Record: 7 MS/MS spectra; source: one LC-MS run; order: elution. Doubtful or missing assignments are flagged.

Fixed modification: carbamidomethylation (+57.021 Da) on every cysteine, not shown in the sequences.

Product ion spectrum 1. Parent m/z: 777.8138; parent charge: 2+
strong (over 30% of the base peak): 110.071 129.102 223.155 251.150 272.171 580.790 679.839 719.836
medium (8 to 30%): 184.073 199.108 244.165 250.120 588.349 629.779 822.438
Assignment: TPS(ph)EAS(ph)YASTRPK (leaning, 80%)
Ion assignments: y1-H2O+ 129.102, b2+ 199.108, y2+ 244.165, y5+ 588.349, y11-H3PO4++ 629.779, y7+ 822.438

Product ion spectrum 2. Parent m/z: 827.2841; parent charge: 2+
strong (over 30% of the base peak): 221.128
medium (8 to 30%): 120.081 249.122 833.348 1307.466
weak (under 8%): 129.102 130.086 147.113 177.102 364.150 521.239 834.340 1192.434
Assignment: TFDDDEGS(ph)GENMEK (fairly confident, 90%)
Modified residues: phosphorylation on S8
Ion assignments: imm(F) 120.081, y1-H2O+ 129.102, y1-NH3+ 130.086, y1+ 147.113, a2+ 221.128, b2+ 249.122, b3+ 364.150, y4+ 521.239, y8-H3PO4+ 833.348, y11-H3PO4+ 1192.434, y12-H3PO4+ 1307.466

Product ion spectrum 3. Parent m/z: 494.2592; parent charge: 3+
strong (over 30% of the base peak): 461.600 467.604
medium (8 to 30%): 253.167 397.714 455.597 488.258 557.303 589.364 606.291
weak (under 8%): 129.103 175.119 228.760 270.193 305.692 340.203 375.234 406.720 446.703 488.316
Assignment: LRPSRS(ph)DTILSR (leaning, 80%); LRPS(ph)RSDTILSR (doubtful, 15%)
These differ only in where the modification sits.
Ion assignments for the first candidate: y1+ 175.119, b2-NH3+ 253.167, b2+ 270.193, b5++ 305.692, b6-H3PO4++ 340.203, y3+ 375.234, b7-H3PO4++ 397.714, b7++ 446.703, parent-H3PO4+++ 461.600, parent-H2O+++ 488.258, y4+ 488.316, y10-H3PO4++ 557.303, y5+ 589.364, y10++ 606.291

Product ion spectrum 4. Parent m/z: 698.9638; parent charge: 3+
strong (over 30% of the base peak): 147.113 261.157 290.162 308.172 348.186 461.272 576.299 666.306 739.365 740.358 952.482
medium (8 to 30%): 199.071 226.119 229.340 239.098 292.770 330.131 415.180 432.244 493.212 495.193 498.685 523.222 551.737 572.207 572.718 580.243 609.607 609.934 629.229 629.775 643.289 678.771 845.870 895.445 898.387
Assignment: GIHGEHS(ph)ESEGGVYDISNK (fairly confident, 85%); GIHGEHSES(ph)EGGVYDISNK (doubtful, 10%)
These differ only in where the modification sits.
Modified residues: phosphorylation on S7
Ion assignments for the first candidate: y1+ 147.113, y2+ 261.157, b3-H2O+ 290.162, b3+ 308.172, y3+ 348.186, b8-H3PO4++ 415.180, y4+ 461.272, b9-H2O++ 498.685, b10-H3PO4++ 523.222, b11-H3PO4++ 551.737, b10++ 572.207, y5+ 576.299, b12-H3PO4++ 580.243, b12++ 629.229, b13-H3PO4++ 629.775, parent-H3PO4+++ 666.306, b13++ 678.771, y6+ 739.365, y8+ 895.445, y9+ 952.482

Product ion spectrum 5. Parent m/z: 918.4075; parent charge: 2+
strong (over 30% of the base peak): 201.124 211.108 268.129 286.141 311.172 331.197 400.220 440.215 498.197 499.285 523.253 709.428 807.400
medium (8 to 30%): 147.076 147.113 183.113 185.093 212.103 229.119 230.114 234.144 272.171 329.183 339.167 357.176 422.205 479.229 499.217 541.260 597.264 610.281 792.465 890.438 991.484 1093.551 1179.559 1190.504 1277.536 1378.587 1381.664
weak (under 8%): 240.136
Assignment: EVGATTSTTT(ph)PIVS(ph)PSK (fairly confident, 95%)
Modified residues: phosphorylation on T10 and phosphorylation on S14
Ion assignments: y1+ 147.113, internal PS 185.093, a2+ 201.124, b2-H2O+ 211.108, internal GAT-H2O 212.103, b2+ 229.119, internal GAT 230.114, y2+ 234.144, b3-H2O+ 268.129, b3+ 286.141, a4+ 329.183, y3+ 331.197, b4-H2O+ 339.167, b4+ 357.176, y4-H3PO4+ 400.220, b5-H2O+ 440.215, y4+ 498.197, y5-H3PO4+ 499.285, b6-H2O+ 541.260, y5+ 597.264, y7-H3PO4+ 709.428, y7+ 807.400, y8-H3PO4+ 890.438, y9-H3PO4+ 991.484, y11-H3PO4+ 1179.559, y10+ 1190.504, y11+ 1277.536, y12+ 1378.587, y13-H3PO4+ 1381.664

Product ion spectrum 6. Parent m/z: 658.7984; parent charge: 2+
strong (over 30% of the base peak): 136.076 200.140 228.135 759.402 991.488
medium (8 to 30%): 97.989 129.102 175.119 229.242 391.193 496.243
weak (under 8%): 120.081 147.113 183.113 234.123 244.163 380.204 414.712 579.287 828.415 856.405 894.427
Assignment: NIYS(ph)PATVSER (confident, 99%)
Modified residues: phosphorylation on S4
Ion assignments: imm(Y) 136.076, y1+ 175.119, a2+ 200.140, b2+ 228.135, y7++ 380.204, b3+ 391.193, y8-H3PO4++ 414.712, y9-H3PO4++ 496.243, y7+ 759.402, b8-H3PO4+ 828.415, y9-H3PO4+ 991.488

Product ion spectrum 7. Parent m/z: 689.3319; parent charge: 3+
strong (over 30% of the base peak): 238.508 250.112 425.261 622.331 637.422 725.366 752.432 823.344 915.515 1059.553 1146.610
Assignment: RGSLNS(ph)AGPSGSYDVLLHR (tentative, 55%); RGS(ph)LNSAGPSGSYDVLLHR (doubtful, 35%)
These differ only in where the modification sits.
Ion assignments for the first candidate: y3+ 425.261, y11++ 622.331, y5+ 637.422, b8-H3PO4+ 725.366, y6+ 752.432, b8+ 823.344, y7+ 915.515, y9+ 1059.553, y10+ 1146.610

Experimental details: Sample organism: Caenorhabditis elegans. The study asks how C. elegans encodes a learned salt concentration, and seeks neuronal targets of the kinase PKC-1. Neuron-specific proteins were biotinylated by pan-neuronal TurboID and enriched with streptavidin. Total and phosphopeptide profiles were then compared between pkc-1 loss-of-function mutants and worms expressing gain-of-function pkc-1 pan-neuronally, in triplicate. The sample: material: whole animals, neuronal proteins labelled by TurboID; genotype: pan-neuronal pkc-1(A160E) gain of function; pan-neuronal TurboID; time: young adult; extract: streptavidin-enriched proteins, phosphopeptides. Digestion protease: trypsin. MS/MS on Q Exactive HF, fragmentation by HCD.